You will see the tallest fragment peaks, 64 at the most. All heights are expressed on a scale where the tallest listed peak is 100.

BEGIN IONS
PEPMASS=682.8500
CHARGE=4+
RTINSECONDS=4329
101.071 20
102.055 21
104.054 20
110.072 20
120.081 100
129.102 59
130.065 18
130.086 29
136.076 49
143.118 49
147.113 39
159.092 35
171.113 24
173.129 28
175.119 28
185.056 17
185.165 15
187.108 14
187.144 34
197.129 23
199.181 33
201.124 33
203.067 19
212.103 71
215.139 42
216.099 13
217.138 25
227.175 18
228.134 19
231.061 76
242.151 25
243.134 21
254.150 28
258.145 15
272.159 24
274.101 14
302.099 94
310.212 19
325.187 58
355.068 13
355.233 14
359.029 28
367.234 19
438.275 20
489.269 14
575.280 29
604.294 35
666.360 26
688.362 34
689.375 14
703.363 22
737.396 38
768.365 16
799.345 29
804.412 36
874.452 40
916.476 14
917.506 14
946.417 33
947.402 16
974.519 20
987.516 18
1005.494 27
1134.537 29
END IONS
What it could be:
  DDAVPNLIQLITNSVEMHAYTVQR isolated at M+1 [85%]
Calculated monoisotopic mass: 2726.3698 Da
Matched intensity: 33%
Explained peaks: 302.10 b3 | 231.06 b2 | 325.19 int(PNL) | 136.08 Y immonium | 874.45 y7 | 737.40 y6 | 1134.54 y9 | 175.12 y1 | 1005.49 y8 | 666.36 y5 | 102.06 E immonium | 110.07 H immonium | 101.07 Q immonium | 438.28 int(PNLI) | 104.05 M immonium | 203.07 a2 | 768.37 y13 2+ | 274.10 a3 | 355.23 int(LIQ)

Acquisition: This sample is of Homo sapiens origin. Conditions of this sample: material: ejaculated spermatozoa. Digestion: trypsin. Fragmentation = HCD.